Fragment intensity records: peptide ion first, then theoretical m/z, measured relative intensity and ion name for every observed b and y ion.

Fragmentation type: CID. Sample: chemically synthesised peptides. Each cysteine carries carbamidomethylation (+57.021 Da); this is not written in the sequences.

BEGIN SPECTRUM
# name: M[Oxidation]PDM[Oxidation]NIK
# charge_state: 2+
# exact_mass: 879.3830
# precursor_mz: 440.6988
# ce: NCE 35
#m/z,norm. int.,ion
147.1128,44,y1
245.0954,28,b2
260.1969,17,y2
360.1224,28,b3
367.1811,33,y6^2
374.2398,22,y3
521.2752,44,y4
621.2007,11,b5
636.3021,100,y5
733.3549,72,y6
734.2848,67,b6
END SPECTRUM

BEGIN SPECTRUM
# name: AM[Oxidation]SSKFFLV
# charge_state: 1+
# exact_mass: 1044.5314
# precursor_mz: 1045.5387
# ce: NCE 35
#m/z,norm. int.,ion
393.1439,1,b4
521.2388,7,b5
653.4021,5,y5
668.3073,21,b6
740.4341,6,y6
815.3756,40,b7
827.4662,10,y7
928.4597,100,b8
END SPECTRUM

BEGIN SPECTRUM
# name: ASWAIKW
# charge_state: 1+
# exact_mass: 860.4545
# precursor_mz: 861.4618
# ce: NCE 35
#m/z,norm. int.,ion
333.1921,36,y2
345.1557,26,b3
416.1928,100,b4
446.2762,9,y3
517.3133,6,y4
529.2769,95,b5
657.3719,20,b6
703.3926,16,y5
END SPECTRUM

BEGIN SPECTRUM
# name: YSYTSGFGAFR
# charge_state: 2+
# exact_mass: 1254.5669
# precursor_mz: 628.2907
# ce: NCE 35
#m/z,norm. int.,ion
251.1026,18,b2
322.1874,16,y2
393.2245,9,y3
414.1660,6,b3
421.7114,2,y8^2
450.2459,45,y4
503.2431,44,y9^2
515.2136,25,b4
546.7591,4,y10^2
597.3143,31,y5
602.2457,12,b5
654.3358,81,y6
659.2672,6,b6
741.3679,100,y7
806.3356,13,b7
842.4155,84,y8
863.3570,3,b8
934.3941,9,b9
1005.4789,66,y9
1081.4625,6,b10
1092.5109,12,y10
END SPECTRUM

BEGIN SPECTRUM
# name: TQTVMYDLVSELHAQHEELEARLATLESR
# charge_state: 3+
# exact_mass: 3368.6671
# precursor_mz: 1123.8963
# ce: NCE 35
#m/z,norm. int.,ion
430.2296,1,b4
504.2776,1,y4
508.7960,7,y9^2
561.2701,2,b5
573.3173,3,y10^2
605.3253,2,y5
629.8593,7,y11^2
676.3624,1,y6
694.3806,5,y12^2
724.3334,2,b6
759.3689,7,b13^2
789.4465,3,y7
794.8875,1,b14^2
827.4314,10,y14^2
839.3604,3,b7
891.4607,10,y15^2
926.9792,32,y16^2
945.5476,2,y8
952.4445,3,b8
991.9675,2,b17^2
995.5087,53,y17^2
1016.5847,8,y9
1052.0507,44,y18^2
1056.4888,1,b18^2
1113.0308,6,b19^2
1116.5720,3,y19^2
1138.5449,2,b10
1160.0880,100,y20^2
1177.5521,2,b20^2
1209.6222,50,y21^2
1258.7114,4,y11
1266.1643,45,y22^2
1267.5875,36,b11
1291.1212,2,b22^2
1323.6777,50,y23^2
1380.6715,1,b12
1387.7540,3,y12
1405.2094,60,y24^2
1433.7057,2,b25^2
1470.7296,55,y25^2
1490.2477,5,b26^2
1516.7965,1,y13
1517.7305,5,b13
1520.2638,5,y26^2
1554.7689,22,b27^2
1570.7877,35,y27^2
1588.7676,2,b14
1598.2849,4,b28^2
1634.8170,2,y28^2
1716.8262,3,b15
END SPECTRUM